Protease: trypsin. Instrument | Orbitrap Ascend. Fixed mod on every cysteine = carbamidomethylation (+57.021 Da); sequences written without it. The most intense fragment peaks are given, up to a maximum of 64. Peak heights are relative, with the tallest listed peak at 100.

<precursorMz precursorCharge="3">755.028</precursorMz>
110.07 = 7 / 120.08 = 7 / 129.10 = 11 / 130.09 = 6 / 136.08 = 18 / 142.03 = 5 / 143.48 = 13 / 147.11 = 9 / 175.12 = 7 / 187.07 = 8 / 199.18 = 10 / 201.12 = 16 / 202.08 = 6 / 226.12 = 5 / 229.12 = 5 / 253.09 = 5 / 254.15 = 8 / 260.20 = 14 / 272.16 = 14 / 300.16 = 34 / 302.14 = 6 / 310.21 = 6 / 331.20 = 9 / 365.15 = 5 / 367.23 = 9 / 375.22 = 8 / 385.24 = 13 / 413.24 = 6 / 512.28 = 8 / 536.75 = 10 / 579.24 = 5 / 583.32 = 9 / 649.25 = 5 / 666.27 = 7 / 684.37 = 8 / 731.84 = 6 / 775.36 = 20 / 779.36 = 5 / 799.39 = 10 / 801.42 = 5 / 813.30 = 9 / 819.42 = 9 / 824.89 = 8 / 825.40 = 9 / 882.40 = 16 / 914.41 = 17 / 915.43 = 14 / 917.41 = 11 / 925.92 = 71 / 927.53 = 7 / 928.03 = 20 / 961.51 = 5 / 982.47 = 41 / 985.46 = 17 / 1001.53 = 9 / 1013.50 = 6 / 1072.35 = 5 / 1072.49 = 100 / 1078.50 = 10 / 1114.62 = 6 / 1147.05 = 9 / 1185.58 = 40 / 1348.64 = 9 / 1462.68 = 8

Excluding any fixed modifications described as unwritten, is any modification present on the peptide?
No, none.

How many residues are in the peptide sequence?
Residue count: 21.

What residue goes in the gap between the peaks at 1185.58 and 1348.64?
The gap comes to 163.06. The residue that fits is tyrosine (Y), residue mass 163.06.

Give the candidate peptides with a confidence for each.
ADLLSDVSNYISADDTAHDLK 99%

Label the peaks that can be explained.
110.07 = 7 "imm H" / 120.08 = 7 "?" / 129.10 = 11 "y(1)-H2O" / 130.09 = 6 "y(1)-NH3" / 136.08 = 18 "imm Y" / 142.03 = 5 "?" / 143.48 = 13 "?" / 147.11 = 9 "y(1)" / 175.12 = 7 "?" / 187.07 = 8 "b(2)" / 199.18 = 10 "?" / 201.12 = 16 "internal-LS" / 202.08 = 6 "internal-SN" / 226.12 = 5 "?" / 229.12 = 5 "internal-DL" / 253.09 = 5 "internal-HD" / 254.15 = 8 "?" / 260.20 = 14 "y(2)" / 272.16 = 14 "a(3)" / 300.16 = 34 "b(3)" / 302.14 = 6 "internal-SDV" / 310.21 = 6 "?" / 331.20 = 9 "?" / 365.15 = 5 "internal-SNY" / 367.23 = 9 "?" / 375.22 = 8 "y(3)" / 385.24 = 13 "a(4)" / 413.24 = 6 "b(4)" / 512.28 = 8 "y(4)" / 536.75 = 10 "y(10)++" / 579.24 = 5 "?" / 583.32 = 9 "y(5)" / 649.25 = 5 "?" / 666.27 = 7 "?" / 684.37 = 8 "y(6)" / 731.84 = 6 "y(13)++" / 775.36 = 20 "y(14)++" / 779.36 = 5 "?" / 799.39 = 10 "y(7)" / 801.42 = 5 "?" / 813.30 = 9 "?" / 819.42 = 9 "?" / 824.89 = 8 "y(15)++" / 825.40 = 9 "y(15)++ iso1" / 882.40 = 16 "y(16)++" / 914.41 = 17 "y(8)" / 915.43 = 14 "b(9)" / 917.41 = 11 "y(17)-NH3++" / 925.92 = 71 "y(17)++" / 927.53 = 7 "?" / 928.03 = 20 "?" / 961.51 = 5 "?" / 982.47 = 41 "y(18)++" / 985.46 = 17 "y(9)" / 1001.53 = 9 "?" / 1013.50 = 6 "?" / 1072.35 = 5 "?" / 1072.49 = 100 "y(10)" / 1078.50 = 10 "b(10)" / 1114.62 = 6 "?" / 1147.05 = 9 "?" / 1185.58 = 40 "y(11)" / 1348.64 = 9 "y(12)" / 1462.68 = 8 "y(13)"

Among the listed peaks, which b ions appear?
b2, b3, b4, b9 and b10.